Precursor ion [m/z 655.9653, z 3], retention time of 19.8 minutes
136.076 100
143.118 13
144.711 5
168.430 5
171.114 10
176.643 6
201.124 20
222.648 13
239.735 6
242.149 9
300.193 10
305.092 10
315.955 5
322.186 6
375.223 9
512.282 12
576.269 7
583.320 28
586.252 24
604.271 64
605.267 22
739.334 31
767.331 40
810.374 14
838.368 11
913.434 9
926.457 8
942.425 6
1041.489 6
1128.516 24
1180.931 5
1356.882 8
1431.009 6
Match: RSEGSSYASDDDIAHLDK
Conf.: probable
Theoretical neutral mass: 1964.8712 Da | Mass error: +1.5 ppm | Explained intensity: 69% | Backbone bonds with an ion: 8 of 17 | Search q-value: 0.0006 | Neutral mass: 1964.874 Da
Annotation:
136.08 Y immonium
322.19 internal IAH
375.22 y3
512.28 y4
576.27 a6
583.32 y5
586.25 b6-H2O
604.27 b6
739.33 a7
767.33 b7
810.37 a8
838.37 b8
926.46 y8
1041.49 y9
1128.52 y10

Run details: The sample is from Sordaria macrospora. Sample details: genotype: wild type; medium: SWG medium. Proteolytic enzyme: trypsin. The instrument was Q Exactive HF, and the fragmentation method was HCD.